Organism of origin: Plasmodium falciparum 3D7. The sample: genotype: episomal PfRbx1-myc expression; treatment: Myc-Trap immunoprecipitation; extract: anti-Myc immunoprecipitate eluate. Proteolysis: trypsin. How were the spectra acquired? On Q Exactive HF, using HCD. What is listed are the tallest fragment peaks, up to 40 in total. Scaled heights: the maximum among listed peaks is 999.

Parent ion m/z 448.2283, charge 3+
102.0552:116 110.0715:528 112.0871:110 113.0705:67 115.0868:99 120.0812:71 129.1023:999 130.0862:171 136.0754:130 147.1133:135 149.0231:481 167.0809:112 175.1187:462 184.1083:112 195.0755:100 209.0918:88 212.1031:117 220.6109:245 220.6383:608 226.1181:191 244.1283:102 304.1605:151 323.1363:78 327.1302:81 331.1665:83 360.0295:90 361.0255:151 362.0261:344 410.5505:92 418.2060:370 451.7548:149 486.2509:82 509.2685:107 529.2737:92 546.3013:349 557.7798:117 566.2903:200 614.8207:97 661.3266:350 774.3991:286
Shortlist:
#1 NPNDKLDKNER, 99%
Modified residues: none | Formula: C54H91N19O21 | Bond coverage: 10 of 10 | Species: Plasmodium falciparum
Labelled peaks: 175.12 (y1); 304.16 (y2); 418.21 (y3); 546.30 (y4); 661.33 (y5); 331.17 (y5(2+)); 774.40 (y6); 451.75 (y7(2+)); 509.27 (y8(2+)); 566.29 (y9(2+)); 614.82 (y10(2+)); 212.10 (b2); 529.27 (y4-NH3); 557.78 (y9-NH3(2+)); 195.08 (b2-NH3); 184.11 (a2); 327.13 (PND internal); 102.06 (imm. E); 112.09 (imm. R-NH3)